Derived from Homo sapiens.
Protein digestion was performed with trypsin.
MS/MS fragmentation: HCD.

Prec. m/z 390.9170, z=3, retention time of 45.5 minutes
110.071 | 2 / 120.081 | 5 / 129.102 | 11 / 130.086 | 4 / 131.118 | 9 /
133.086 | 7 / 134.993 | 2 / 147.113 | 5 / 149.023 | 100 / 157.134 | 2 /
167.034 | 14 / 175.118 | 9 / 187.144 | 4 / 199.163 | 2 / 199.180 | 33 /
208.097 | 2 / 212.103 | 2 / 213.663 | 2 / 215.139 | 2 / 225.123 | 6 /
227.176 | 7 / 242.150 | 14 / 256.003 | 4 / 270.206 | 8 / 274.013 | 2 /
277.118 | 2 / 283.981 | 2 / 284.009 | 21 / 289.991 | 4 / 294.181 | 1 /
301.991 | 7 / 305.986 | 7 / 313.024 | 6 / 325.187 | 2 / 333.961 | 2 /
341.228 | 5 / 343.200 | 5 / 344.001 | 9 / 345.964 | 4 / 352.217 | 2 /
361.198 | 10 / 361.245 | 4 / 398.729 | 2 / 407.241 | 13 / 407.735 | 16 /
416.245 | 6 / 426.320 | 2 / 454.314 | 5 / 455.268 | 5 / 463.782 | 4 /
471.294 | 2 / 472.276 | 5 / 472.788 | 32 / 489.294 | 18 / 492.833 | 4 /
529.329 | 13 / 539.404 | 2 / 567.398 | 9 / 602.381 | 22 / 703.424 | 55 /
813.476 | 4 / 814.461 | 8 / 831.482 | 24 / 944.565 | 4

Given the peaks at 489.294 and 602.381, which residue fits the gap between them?
The interval measures 113.087 and matches leucine or isoleucine (L/I), residue mass 113.084.

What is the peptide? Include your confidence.
IILQTIKWR, probability 0.99

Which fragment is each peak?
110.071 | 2 [?] / 120.081 | 5 [?] / 129.102 | 11 [?] / 130.086 | 4 [?] / 131.118 | 9 [?] /
133.086 | 7 [?] / 134.993 | 2 [?] / 147.113 | 5 [?] / 149.023 | 100 [?] / 157.134 | 2 [?] /
167.034 | 14 [?] / 175.118 | 9 [y1] / 187.144 | 4 [internal TI-28] / 199.163 | 2 [?] / 199.180 | 33 [a2] /
208.097 | 2 [?] / 212.103 | 2 [?] / 213.663 | 2 [?] / 215.139 | 2 [internal TI] / 225.123 | 6 [?] /
227.176 | 7 [b2] / 242.150 | 14 [internal LQ] / 256.003 | 4 [?] / 270.206 | 8 [?] / 274.013 | 2 [?] /
277.118 | 2 [?] / 283.981 | 2 [?] / 284.009 | 21 [?] / 289.991 | 4 [?] / 294.181 | 1 [?] /
301.991 | 7 [?] / 305.986 | 7 [?] / 313.024 | 6 [?] / 325.187 | 2 [internal LQT-18] / 333.961 | 2 [?] /
341.228 | 5 [?] / 343.200 | 5 [internal LQT] / 344.001 | 9 [?] / 345.964 | 4 [?] / 352.217 | 2 [y5^2] /
361.198 | 10 [y2] / 361.245 | 4 [?] / 398.729 | 2 [?] / 407.241 | 13 [y6-18^2] / 407.735 | 16 [y6-17^2] /
416.245 | 6 [y6^2] / 426.320 | 2 [?] / 454.314 | 5 [?] / 455.268 | 5 [?] / 463.782 | 4 [y7-18^2] /
471.294 | 2 [internal QTIK] / 472.276 | 5 [?] / 472.788 | 32 [y7^2] / 489.294 | 18 [y3] / 492.833 | 4 [?] /
529.329 | 13 [y8^2] / 539.404 | 2 [?] / 567.398 | 9 [?] / 602.381 | 22 [y4] / 703.424 | 55 [y5] /
813.476 | 4 [y6-18] / 814.461 | 8 [y6-17] / 831.482 | 24 [y6] / 944.565 | 4 [y7]

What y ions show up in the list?
y1, y2, y3, y4, y5, y6, y7 and y8.

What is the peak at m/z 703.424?
The m/z 703.424 peak is y5, meaning the last 5 residues (TIKWR), charge 1+.

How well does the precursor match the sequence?
The error is +0.6 ppm relative to the theoretical m/z of 390.9168.

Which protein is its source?
Protein FAM78B (FAM78B, Q5VT40), residues 184 to 192.